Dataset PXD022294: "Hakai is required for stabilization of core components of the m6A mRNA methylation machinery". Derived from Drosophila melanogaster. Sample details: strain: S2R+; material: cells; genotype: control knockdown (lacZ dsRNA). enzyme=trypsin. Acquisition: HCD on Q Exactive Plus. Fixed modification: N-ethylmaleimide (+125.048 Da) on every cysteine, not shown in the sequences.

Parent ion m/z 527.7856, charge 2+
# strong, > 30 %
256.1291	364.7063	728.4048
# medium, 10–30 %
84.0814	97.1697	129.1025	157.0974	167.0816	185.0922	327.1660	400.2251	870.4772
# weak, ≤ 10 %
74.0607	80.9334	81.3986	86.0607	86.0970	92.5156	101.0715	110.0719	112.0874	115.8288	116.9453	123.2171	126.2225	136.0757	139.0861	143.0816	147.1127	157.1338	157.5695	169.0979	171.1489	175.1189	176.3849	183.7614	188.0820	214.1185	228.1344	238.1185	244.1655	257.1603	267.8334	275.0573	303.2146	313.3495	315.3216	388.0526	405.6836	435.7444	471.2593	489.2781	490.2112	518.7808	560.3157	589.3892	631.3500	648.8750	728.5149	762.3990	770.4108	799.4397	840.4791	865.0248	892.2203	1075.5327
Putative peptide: (ac)-AAAAPAAGEKR (prob. 0.85) / another sequence or form (prob. 0.15)
PTMs: acetylation on the N-terminus
Molecular formula: C44H75N15O15
Theoretical neutral mass: 1053.5567 Da
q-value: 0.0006
Residues whose order the peaks leave open: G8-E9
Annotated peaks: 728.4048: y7 | 256.1291: b3 | 364.7063: y7^2 | 185.0922: b2 | 157.0974: a2 | 327.1660: b4 | 400.2251: y8^2 | 870.4772: y9 | 167.0816: b2-18 | 84.0814: imm K-17 | 799.4397: y8 | 214.1185: internal-AAA | 238.1185: b3-18 | 175.1189: y1 | 303.2146: y2 | 489.2781: y4 | 86.0607: a1 | 518.7808: precursor-18^2 | 435.7444: y9^2 | 143.0816: internal-AA | 112.0874: imm R-17 | 471.2593: y10^2 | 631.3500: y6 | 560.3157: y5 | 228.1344: a3 | 169.0979: internal-AP